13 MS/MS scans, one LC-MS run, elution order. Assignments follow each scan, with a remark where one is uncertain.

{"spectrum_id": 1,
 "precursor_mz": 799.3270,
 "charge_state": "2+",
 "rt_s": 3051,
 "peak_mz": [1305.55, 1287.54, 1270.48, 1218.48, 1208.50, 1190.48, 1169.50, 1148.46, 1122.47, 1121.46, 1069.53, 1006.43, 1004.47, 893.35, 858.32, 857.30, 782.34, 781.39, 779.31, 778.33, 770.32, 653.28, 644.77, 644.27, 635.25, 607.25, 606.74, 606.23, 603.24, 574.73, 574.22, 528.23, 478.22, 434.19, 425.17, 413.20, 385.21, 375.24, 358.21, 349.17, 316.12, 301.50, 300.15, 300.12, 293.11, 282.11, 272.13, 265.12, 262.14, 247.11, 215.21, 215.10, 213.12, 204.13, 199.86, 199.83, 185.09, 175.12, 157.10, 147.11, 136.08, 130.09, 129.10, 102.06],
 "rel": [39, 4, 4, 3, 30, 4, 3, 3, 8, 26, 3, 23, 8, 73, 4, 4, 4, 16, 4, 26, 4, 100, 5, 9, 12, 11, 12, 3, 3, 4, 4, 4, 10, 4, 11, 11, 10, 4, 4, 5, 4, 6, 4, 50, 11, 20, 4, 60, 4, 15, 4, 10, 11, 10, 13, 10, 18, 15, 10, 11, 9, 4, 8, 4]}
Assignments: a1 102.06, y1-H2O 129.10, y1-NH3 130.09, Y immonium 136.08, y1 147.11, PS-CO internal 157.10, PS internal 185.09, y2 262.14, a2 265.12, PSD-H2O internal 282.11, b2 293.11, PSD internal 300.12, y3 349.17, PSDL internal 413.20, y4 478.22, PSDLN(deam) internal 528.23, b5-H2O 574.22, y12-H2O 2+ 644.27, y12-NH3 2+ 644.77, y12 2+ 653.28, y7 778.33, y8 893.35, y9 1006.43, y10 1121.46, y11-H2O 1190.48, y11 1208.50, y12-H2O 1287.54, y12 1305.55
Interpretation: EYPSDLN(deam)GNEESDK (very high, 98%)
Calculated mass: 1596.6427 Da | Precursor mass error: -2.1 ppm

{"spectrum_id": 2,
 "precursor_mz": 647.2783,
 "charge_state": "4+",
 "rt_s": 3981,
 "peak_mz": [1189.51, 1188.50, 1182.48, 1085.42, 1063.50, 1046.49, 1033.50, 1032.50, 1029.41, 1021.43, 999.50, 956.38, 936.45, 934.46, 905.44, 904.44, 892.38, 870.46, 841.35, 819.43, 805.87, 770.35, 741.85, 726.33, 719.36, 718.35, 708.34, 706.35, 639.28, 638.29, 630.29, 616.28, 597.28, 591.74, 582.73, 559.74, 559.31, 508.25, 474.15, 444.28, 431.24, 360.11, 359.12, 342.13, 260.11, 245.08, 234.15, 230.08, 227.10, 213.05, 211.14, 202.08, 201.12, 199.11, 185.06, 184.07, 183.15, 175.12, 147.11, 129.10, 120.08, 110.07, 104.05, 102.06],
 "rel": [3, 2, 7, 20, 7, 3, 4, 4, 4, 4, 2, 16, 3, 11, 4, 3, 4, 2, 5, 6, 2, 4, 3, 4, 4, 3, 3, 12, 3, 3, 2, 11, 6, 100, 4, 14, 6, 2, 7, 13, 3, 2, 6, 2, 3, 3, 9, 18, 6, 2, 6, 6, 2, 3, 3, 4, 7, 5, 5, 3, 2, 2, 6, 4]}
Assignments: M immonium 104.05, H immonium 110.07, F immonium 120.08, y1 175.12, y13 2+ 741.85, y14 2+ 770.35, y15 2+ 805.87
Interpretation: GM(ox)GGHGYGAGDAGSGFHGGGH(cam)FVHMR (very low, 10%) / GM(ox)GGHGYGAGDAGSGFHGGGHFVH(cam)MR (very low, 10%) / GM(ox)GGHGYGAGDAGSGFH(cam)GGGHFVHMR (very low, 10%)

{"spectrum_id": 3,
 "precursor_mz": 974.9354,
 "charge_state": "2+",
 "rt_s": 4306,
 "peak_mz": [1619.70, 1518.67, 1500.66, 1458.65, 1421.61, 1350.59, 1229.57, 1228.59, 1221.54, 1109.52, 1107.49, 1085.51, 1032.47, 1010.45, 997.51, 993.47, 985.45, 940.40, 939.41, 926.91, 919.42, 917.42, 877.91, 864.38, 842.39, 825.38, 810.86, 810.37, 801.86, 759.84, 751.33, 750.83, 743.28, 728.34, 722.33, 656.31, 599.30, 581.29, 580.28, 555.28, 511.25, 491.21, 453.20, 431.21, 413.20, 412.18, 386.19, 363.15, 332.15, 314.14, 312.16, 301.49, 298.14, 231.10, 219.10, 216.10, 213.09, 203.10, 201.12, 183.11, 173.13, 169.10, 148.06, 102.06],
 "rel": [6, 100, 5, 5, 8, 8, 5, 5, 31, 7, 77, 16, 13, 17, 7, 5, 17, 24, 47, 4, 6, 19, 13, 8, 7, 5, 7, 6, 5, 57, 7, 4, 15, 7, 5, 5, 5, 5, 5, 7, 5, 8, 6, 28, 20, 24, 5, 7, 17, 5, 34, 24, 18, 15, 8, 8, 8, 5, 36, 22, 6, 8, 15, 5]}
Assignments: E immonium 102.06, y1 148.06, PA internal 169.10, a2 173.13, b2-H2O 183.11, b2 201.12, TE-CO internal 203.10, TE-H2O internal 213.09, QS internal 216.10, y2 219.10, TE internal 231.10, PAE internal 298.14, b3-H2O 312.16, TET-H2O internal 314.14, TET internal 332.15, y4 363.15, PAEN internal 412.18, b4-H2O 413.20, b4 431.21, y5 491.21, PAENPA internal 580.28, b6-H2O 581.29, b6 599.30, b7 728.34, y7 743.28, b8 842.39, y9 939.41, b10-NH3 993.47, y10 1010.45, y11 1107.49, y12 1221.54, y13 1350.59, y14 1421.61, b14 1458.65, y15-H2O 1500.66, y15 1518.67, y16 1619.70
Interpretation: VTETPAENPAPVTEQSGAE and a sodium ion in place of a proton (+21.982 Da), position not fixed by the fragments (high, 90%)

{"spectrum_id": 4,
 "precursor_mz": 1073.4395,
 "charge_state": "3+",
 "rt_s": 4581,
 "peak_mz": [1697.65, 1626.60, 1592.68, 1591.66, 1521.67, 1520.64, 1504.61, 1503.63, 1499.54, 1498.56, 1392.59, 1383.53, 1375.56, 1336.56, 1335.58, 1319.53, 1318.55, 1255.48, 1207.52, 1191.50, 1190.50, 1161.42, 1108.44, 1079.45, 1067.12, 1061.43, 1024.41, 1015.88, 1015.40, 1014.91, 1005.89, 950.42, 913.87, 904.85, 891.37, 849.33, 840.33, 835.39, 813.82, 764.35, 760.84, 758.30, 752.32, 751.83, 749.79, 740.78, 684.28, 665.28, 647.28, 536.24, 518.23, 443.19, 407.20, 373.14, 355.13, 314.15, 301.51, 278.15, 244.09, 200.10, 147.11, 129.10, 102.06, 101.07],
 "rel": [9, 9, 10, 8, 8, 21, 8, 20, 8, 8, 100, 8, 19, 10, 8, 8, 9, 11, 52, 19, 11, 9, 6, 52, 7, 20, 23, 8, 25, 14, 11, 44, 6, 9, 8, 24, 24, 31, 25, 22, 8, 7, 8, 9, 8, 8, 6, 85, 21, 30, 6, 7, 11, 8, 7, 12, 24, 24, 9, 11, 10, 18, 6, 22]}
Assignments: Q immonium 101.07, a1 102.06, y1-H2O 129.10, y1 147.11, QA internal 200.10, QD internal 244.09, y2 278.15, QGQ internal 314.15, EQD-H2O internal 355.13, EQD internal 373.14, y3 407.20, QDQA internal 443.19, y4-H2O 518.23, y4 536.24, b6-H2O 647.28, b6 665.28, b13-H2O 2+ 740.78, b13 2+ 749.79, y13-H2O 2+ 751.83, y13-NH3 2+ 752.32, y13 2+ 760.84, y6 764.35, b14 2+ 813.82, y7 835.39, b15-H2O 2+ 840.33, b15 2+ 849.33, b8-H2O 891.37, b16-NH3 2+ 904.85, y8 950.42, b18 2+ 1005.89, y9-H2O 1061.43, y9 1079.45, b10-H2O 1108.44, y10-NH3 1190.50, y10-NH3 13C 1191.50, y10 1207.52, b11 1255.48, y11-NH3 1318.55, y11 1335.58, y23-H2O 2+ 1336.56, y12-NH3 1375.56, b12 1383.53, y12 1392.59, b13 1498.56, y13-NH3 1503.63, y13 1520.64, y14 1591.66, b14 1626.60, b15 1697.65
Interpretation: ESDPVHPM(ox)GC(cam)EQDQAQGQQEDAVEEEMK isolated at M+1 (very high, 99%)
Calculated mass: 3216.2918 Da

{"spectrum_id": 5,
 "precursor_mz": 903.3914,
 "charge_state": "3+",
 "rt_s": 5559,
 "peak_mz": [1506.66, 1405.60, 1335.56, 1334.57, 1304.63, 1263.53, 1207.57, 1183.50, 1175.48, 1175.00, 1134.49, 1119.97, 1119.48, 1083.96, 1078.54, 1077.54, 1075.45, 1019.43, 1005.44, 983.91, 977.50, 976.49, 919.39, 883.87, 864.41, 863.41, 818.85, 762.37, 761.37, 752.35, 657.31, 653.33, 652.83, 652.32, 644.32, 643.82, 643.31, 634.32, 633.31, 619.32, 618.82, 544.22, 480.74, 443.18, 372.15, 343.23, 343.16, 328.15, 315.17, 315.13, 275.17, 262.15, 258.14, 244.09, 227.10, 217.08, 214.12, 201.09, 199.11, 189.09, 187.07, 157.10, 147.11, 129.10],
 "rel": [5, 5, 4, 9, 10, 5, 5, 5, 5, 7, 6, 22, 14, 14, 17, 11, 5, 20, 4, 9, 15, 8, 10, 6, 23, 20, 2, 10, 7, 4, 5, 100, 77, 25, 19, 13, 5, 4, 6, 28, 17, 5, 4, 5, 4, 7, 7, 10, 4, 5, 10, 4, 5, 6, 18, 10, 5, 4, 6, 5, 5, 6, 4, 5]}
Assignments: a2 129.10, y1 147.11, b2 157.10, b3 214.12, GGE internal 244.09, y2-NH3 258.14, y2 275.17, GEQ internal 315.13, a4 315.17, b4 343.16, GGEQ internal 372.15, y7 761.37, y16 2+ 883.87, y17 2+ 919.39, y18 2+ 983.91, y9 1005.44, y19 2+ 1019.43, y20-NH3 2+ 1075.45, y20 2+ 1083.96, y21 2+ 1119.48, y21 2+ 13C 1119.97, y10 1134.49, y22-NH3 2+ 1175.00, y22 2+ 1183.50, y11 1263.53, y12 1334.57, y13 1405.60, y14 1506.66
Interpretation: VGGEQAEAEAMETAAEEEN(deam)KEGGDQK (high, 85%)
Calculated mass: 2707.1403 Da | Precursor mass error: +4.5 ppm

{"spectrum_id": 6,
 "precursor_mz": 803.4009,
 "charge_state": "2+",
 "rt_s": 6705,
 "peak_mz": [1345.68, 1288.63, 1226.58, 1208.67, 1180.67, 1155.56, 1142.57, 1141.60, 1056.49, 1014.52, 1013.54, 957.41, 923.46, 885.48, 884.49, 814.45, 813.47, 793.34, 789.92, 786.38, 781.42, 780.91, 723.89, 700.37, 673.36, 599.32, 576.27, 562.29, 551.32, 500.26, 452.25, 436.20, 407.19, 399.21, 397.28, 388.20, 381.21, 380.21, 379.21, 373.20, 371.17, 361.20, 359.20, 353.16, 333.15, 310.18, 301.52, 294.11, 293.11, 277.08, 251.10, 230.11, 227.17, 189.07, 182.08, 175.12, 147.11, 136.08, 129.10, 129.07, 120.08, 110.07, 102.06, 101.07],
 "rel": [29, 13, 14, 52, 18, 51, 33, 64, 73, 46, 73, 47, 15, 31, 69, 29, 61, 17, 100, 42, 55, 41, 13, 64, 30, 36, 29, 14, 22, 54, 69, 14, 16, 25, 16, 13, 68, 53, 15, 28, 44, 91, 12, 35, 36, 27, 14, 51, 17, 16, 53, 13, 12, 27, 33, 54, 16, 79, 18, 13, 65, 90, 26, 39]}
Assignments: Q immonium 101.07, E immonium 102.06, H immonium 110.07, F immonium 120.08, y1 175.12, b2 189.07, GFQ internal 333.15, y3 399.21, y4 500.26, y10-H2O 2+ 562.29, y5 599.32, y6 700.37, y7 813.47, y8 884.49, y9 1013.54, y10 1141.60, y12 1345.68
Interpretation: GMAGFQEALTVTSHR isolated at M+1 (very high, 99%)
Calculated mass: 1603.7777 Da

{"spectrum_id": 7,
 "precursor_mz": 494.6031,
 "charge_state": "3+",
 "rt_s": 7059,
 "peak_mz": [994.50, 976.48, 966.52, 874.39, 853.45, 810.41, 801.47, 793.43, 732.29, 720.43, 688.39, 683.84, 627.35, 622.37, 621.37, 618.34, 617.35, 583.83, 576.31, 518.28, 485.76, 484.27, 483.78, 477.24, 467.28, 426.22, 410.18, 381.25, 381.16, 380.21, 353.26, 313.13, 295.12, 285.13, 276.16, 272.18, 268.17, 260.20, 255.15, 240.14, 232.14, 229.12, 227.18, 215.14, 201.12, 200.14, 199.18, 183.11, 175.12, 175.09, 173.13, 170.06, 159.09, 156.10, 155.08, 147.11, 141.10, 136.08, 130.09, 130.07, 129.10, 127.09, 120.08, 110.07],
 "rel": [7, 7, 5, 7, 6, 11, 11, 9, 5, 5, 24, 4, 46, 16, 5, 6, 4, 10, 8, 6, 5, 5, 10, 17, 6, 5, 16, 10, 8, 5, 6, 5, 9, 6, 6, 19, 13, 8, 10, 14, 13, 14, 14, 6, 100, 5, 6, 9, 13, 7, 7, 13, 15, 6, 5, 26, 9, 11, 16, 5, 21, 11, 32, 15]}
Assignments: H immonium 110.07, y1-H2O 129.10, y1-NH3 130.09, y1 147.11, a2 201.12, b2 229.12, y2 260.20, y8 2+ 483.78, y10 2+ 583.83, y11-H2O 2+ 618.34, y11 2+ 627.35, y7 853.45
Interpretation: DLSSIIH(cam)TNPSLK (moderate, 70%)

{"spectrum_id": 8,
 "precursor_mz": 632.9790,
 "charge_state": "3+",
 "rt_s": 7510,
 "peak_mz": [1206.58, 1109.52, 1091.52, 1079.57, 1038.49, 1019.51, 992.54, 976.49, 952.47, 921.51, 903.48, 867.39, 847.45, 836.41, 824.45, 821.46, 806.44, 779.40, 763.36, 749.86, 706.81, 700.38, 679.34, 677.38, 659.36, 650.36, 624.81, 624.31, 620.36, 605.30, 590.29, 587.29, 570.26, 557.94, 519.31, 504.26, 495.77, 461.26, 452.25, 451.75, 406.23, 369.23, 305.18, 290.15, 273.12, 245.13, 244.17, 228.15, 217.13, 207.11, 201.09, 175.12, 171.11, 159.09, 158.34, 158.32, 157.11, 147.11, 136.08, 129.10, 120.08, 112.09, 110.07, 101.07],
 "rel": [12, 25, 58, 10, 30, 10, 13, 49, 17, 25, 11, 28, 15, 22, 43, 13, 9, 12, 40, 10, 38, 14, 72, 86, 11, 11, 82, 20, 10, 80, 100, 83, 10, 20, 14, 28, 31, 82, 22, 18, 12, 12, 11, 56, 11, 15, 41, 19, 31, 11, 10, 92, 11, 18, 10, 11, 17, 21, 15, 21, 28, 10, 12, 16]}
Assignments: a2 101.07, H immonium 110.07, F immonium 120.08, y1-H2O 129.10, y1 147.11, y2 244.17, y7 2+ 451.75, y14 3+ 557.94, y15 3+ 590.29, y14 2+ 836.41, b16-NH3 2+ 867.39
Interpretation: GAPPNSNIEDFH(cam)GFLPK (very low, 35%)

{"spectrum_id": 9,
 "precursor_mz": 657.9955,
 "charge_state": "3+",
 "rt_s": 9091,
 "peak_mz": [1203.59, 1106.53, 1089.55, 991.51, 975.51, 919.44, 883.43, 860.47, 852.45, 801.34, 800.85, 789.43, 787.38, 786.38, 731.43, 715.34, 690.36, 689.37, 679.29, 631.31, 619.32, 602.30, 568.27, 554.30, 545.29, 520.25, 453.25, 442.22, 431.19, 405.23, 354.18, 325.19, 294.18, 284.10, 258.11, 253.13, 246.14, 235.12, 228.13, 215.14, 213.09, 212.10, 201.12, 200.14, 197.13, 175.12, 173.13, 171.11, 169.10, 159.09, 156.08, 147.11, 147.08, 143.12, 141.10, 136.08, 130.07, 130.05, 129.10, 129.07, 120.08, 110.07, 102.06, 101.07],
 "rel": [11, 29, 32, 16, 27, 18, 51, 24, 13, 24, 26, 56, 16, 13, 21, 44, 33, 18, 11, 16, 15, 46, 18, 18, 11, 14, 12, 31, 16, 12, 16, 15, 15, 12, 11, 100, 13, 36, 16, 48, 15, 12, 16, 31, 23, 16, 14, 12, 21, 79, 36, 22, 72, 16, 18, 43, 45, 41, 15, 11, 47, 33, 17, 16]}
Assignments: H immonium 110.07, F immonium 120.08, AP-CO internal 141.10, a2 143.12, y1 156.08, W immonium 159.09, AP internal 169.10, b2 171.11, VT-CO internal 173.13, VT internal 201.12, NP internal 212.10, y2-H2O 235.12, y2 253.13, y3 354.18, b4 405.23, PAFD internal 431.19, y8 2+ 442.22, y4 453.25, PHGID internal 520.25, y5 568.27, PHGIDV internal 619.32, PAFDVT internal 631.31, b7 690.36, y6 715.34, y7 786.38, b8 789.43, y8 883.43, b9 975.51, b10 1089.55
Interpretation: VAPHGIDVWNPAFDVTPH (very high, 99%)
Calculated mass: 1970.9639 Da | Precursor mass error: +0.4 ppm

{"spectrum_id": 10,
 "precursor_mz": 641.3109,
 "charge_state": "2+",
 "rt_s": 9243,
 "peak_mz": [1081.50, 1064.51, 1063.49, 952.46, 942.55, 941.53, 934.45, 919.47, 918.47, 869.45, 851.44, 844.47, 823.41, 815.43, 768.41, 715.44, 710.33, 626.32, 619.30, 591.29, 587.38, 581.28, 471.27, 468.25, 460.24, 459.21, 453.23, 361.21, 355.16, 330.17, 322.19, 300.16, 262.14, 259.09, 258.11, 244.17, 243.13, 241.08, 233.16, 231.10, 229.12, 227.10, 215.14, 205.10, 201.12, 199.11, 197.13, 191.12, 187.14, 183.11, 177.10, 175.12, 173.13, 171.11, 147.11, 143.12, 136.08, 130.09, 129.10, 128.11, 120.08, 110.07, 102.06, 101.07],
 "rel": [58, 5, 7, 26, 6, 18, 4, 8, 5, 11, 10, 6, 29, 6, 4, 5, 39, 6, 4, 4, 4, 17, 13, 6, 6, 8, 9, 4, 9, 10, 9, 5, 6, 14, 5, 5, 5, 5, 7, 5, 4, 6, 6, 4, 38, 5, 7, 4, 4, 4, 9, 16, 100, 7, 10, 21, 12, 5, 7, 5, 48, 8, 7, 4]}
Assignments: Q immonium 101.07, E immonium 102.06, F immonium 120.08, a2 173.13, y1 175.12, b2-H2O 183.11, b2 201.12, IE-CO internal 215.14, EE-CO internal 231.10, EE-H2O internal 241.08, IE internal 243.13, Q(deam)Q internal 258.11, EE internal 259.09, y2 322.19, b3 330.17, y3 453.23, b4 459.21, y4 581.28, y5 710.33, y6 823.41, y7-H2O 934.45, y7 952.46, y8-H2O 1063.49, y8 1081.50
Interpretation: SIEEIQ(deam)QMFR (very high, 98%)
Calculated mass: 1280.6071 Da | Precursor mass error: +0.1 ppm

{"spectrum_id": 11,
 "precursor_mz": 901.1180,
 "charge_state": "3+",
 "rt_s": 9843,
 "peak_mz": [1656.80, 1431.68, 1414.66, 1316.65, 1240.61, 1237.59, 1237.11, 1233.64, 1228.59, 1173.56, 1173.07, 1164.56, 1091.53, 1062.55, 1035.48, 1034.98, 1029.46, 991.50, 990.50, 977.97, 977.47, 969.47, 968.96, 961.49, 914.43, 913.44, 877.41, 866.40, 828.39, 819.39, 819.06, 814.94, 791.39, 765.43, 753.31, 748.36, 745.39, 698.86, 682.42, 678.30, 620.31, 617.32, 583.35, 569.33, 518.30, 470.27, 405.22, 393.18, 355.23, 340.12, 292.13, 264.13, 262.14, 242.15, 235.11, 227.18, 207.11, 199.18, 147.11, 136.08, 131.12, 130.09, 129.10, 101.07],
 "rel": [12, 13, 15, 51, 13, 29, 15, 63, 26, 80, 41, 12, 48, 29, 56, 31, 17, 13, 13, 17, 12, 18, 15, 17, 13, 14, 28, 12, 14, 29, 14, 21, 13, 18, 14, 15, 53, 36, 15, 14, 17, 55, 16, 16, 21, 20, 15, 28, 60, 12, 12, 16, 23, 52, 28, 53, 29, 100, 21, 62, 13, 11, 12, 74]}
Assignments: Q immonium 101.07, y1-H2O 129.10, y1-NH3 130.09, Y immonium 136.08, y1 147.11, a2 199.18, b2 227.18, LQ internal 242.15, y2 262.14, QY-CO internal 264.13, QY internal 292.13, SHD internal 340.12, b3 355.23, y3 393.18, LQY internal 405.22, b4 518.30, y5 620.31, y6 748.36, y14-H2O 2+ 819.39, y14 2+ 828.39, y7 877.41, y16 2+ 913.44, y17-NH3 2+ 968.96, y17 2+ 977.47, y17 2+ 13C 977.97, y8 990.50, y8 13C 991.50, y18 2+ 1034.98, y18 2+ 13C 1035.48, y9 1091.53, y20-NH3 2+ 1164.56, y20 2+ 1173.07, y21-NH3 2+ 1228.59, y21 2+ 1237.11, y11 1316.65, y12-NH3 1414.66, y12 1431.68
Interpretation: LLQYLDQAVSHDPQTLEQNIMDK isolated at M+2 (very high, 98%)
Calculated mass: 2698.3272 Da

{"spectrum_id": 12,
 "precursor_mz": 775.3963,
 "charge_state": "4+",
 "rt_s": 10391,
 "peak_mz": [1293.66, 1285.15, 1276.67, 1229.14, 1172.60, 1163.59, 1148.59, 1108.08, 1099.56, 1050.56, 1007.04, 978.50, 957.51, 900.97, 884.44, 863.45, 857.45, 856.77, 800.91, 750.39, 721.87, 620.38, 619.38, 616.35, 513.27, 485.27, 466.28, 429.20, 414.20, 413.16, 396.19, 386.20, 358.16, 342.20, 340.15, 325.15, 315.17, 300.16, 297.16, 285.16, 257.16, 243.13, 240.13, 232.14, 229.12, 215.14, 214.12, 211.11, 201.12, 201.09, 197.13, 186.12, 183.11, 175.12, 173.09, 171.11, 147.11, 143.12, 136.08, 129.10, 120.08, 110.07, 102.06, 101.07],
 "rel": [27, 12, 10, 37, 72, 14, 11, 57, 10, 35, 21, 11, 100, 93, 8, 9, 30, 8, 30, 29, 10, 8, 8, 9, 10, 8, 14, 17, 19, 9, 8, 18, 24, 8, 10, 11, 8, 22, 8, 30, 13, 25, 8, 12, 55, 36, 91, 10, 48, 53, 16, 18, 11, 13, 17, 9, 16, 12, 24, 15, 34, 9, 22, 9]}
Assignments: E immonium 102.06, H immonium 110.07, VA-CO internal 143.12, VA internal 171.11, AE-CO internal 173.09, y1 175.12, IS-H2O internal 183.11, a3 186.12, LT-H2O internal 197.13, AE internal 201.09, IS internal 201.12, EV-H2O internal 211.11, b3 214.12, LT internal 215.14, EV internal 229.12, EI internal 243.13, a4 257.16, b4 285.16, VAE internal 300.16, VEI internal 342.20, EVE internal 358.16, a5 386.20, b5-H2O 396.19, b5 414.20, AEVE internal 429.20, b6 513.27, y11 2+ 721.87, y12 2+ 750.39, y13 2+ 800.91, y14 2+ 857.45, b9 884.44, y15 2+ 900.97, y16 2+ 957.51, y17 2+ 1007.04, y18 2+ 1050.56, y19-NH3 2+ 1099.56, y19 2+ 1108.08, y20-H2O 2+ 1163.59, y20 2+ 1172.60, y21 2+ 1229.14, y22-NH3 2+ 1285.15, y22 2+ 1293.66
Interpretation: GGVAEVEIEDSVISLTGPHC(cam)IIGRTM(ox)K(cm)R (moderate, 65%)

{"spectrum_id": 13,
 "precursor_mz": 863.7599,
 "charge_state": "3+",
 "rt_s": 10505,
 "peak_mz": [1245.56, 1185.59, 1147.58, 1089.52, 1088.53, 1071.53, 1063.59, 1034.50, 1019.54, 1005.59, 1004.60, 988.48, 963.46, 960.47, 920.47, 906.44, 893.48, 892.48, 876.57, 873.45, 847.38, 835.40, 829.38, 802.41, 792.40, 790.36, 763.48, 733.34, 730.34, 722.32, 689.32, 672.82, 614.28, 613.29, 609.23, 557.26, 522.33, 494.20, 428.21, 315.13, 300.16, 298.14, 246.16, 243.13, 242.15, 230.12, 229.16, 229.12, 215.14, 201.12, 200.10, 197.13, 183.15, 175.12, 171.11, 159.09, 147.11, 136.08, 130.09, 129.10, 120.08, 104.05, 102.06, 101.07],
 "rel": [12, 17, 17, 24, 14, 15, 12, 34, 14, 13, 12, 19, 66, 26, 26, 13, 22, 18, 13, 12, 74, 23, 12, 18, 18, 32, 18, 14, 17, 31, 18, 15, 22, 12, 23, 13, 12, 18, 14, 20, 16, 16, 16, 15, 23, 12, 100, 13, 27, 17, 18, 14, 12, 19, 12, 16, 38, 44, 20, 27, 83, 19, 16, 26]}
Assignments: Q immonium 101.07, E immonium 102.06, y1-H2O 129.10, y1-NH3 130.09, y1 147.11, y6 733.34, y7 790.36, b9 829.38, y8 847.38, y18-H2O 2+ 920.47, y9 960.47, y10 1089.52
Interpretation: GGAPSLC(cam)SVLGALDSLELGGAEEEQK isolated at M+2 (high, 90%)
Calculated mass: 2586.2483 Da

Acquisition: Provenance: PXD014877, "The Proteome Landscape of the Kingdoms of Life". A survey of the proteomes of about 100 taxonomically diverse organisms from all kingdoms of life (bacteria, archaea, protists, fungi, plants, animals), measured with one standardized workflow using a microstructured chromatography column. Eukaryotic digests were split into 8 high-pH reversed-phase fractions, while prokaryotes were measured as single runs. The data are used to compare proteome composition across species and to train peptide property prediction. Automated in-StageTip (PreOmics iST) lysis, reduction and alkylation at 95 °C, trypsin/LysC digestion; eukaryotic peptides fractionated into 8 high-pH reversed-phase fractions; nanoLC on uPAC micropillar columns, label-free DDA on Q Exactive HF-X. Sample details: organism: Gallus gallus; fraction: high-pH fraction 7. Digestion was done with trypsin. The experiment used HCD for fragmentation.